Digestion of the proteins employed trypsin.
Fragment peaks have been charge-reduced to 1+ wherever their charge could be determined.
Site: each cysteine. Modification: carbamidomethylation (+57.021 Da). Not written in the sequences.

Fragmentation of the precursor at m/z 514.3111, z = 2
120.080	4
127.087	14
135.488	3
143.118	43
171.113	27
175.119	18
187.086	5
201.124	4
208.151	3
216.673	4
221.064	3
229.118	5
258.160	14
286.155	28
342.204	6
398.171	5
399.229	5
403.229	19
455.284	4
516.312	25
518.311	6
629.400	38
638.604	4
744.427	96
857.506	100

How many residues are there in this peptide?
9 residues.

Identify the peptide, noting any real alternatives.
AVIDLLIDR (prob. 0.99)

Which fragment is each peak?
175.119 y1, 403.229 y3, 516.312 y4, 629.400 y5, 744.427 y6, 857.506 y7, 171.113 b2, 399.229 b4, 143.118 a2, 201.124 internal ID-CO, 229.118 internal ID, 342.204 internal IDL, 455.284 internal IDLL

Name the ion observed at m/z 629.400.
Peak m/z 629.400 -> y5: the last 5 residues (LLIDR), charge 1+.